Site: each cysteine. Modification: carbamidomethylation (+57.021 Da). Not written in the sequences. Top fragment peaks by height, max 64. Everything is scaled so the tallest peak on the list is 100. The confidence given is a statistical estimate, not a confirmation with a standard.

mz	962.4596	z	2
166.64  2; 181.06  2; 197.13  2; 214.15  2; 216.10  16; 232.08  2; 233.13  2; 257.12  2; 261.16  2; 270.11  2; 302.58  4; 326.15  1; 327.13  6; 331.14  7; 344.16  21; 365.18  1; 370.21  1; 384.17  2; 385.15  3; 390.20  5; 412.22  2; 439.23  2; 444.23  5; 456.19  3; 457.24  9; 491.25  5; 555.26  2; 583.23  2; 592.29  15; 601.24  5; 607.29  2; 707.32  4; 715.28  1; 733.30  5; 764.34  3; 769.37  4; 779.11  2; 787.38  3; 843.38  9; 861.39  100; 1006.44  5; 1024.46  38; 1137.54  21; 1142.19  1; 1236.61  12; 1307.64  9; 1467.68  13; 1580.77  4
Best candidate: SQQICAVLYPGDTTEGGK
Probability: 99%
Alternative assignments: none
Error: +0.1 ppm
Cleavages seen: 14 of 17
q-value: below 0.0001
Protein's organism: Cajanus cajan
Order not fixed by the main ion series: S1-Q2, G16-K18
Labelled peaks: b2+ 216.10; internal CA 232.08; internal QQ 257.12; y3+ 261.16; internal PGD 270.11; b3-H2O+ 326.15; b3-NH3+ 327.13; internal CAV 331.14; b3+ 344.16; internal QQI 370.21; y4+ 390.20; b4-H2O+ 439.23; internal ICAV 444.23; b4+ 457.24; y5+ 491.25; y6+ 592.29; internal PGDTTE 601.24; y7+ 707.32; y8+ 764.34; b7-H2O+ 769.37; b7+ 787.38; y9-H2O+ 843.38; y9+ 861.39; y10-H2O+ 1006.44; y10+ 1024.46; y11+ 1137.54; y12+ 1236.61; y13+ 1307.64; y14+ 1467.68; y15+ 1580.77

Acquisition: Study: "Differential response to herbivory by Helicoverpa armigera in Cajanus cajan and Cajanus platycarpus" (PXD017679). Sample source (organism): Cajanus cajan. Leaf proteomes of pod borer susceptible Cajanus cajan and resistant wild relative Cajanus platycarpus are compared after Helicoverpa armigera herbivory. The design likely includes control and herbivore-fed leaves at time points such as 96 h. Sample details: material: leaf. The digestion used trypsin. Acquired on Q Exactive HF.